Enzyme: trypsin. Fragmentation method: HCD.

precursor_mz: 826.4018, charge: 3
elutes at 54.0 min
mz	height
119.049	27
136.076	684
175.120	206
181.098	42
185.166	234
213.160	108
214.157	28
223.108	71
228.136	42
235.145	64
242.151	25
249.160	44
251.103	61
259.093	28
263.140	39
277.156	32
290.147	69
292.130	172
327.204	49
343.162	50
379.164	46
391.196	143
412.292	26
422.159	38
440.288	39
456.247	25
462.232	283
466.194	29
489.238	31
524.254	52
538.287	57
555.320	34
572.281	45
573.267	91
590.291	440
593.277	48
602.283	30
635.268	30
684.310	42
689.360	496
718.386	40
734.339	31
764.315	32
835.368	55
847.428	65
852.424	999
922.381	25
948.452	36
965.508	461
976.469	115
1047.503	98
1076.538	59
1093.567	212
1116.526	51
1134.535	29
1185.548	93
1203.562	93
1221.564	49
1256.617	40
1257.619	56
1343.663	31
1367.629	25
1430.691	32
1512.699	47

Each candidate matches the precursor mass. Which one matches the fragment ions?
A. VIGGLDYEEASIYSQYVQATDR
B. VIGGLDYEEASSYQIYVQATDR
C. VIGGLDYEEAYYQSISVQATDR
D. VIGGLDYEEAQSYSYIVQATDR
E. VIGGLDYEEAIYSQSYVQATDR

Choose B, VIGGLDYEEASSYQIYVQATDR.

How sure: secure, 99%
Fragment ions: 852.424 y7, 136.076 imm(Y), 689.360 y6, 965.508 y8, 590.291 y5, 462.232 y4, 185.166 a2, 1093.567 y9, 175.120 y1, 292.130 internal-YQ, 391.196 y3, 976.469 b9, 213.160 b2, 1047.503 b10, 1203.562 b12-H2O, 573.267 y5-NH3, 223.108 y4-NH3++, 290.147 y2, 847.428 b8, 235.145 internal-YV-CO, 251.103 internal-SY, 1076.538 y9-NH3, 538.287 y9-H2O++, 1116.526 b11-H2O, 343.162 internal-GGLD, 327.204 b4, 1221.564 b12, 1512.699 b14, 379.164 internal-SYQ, 572.281 y5-H2O, 249.160 internal-IY-CO, 228.136 internal-VQ, 718.386 b7, 263.140 internal-YV, 440.288 b5, 422.159 internal-YEE, 555.320 b6, 277.156 internal-IY, 1430.691 y12, 1343.663 y11, 466.194 internal-SSYQ, 1134.535 b11, 259.093 internal-EE, 214.157 internal-QI-CO, 412.292 a5, 242.151 internal-QI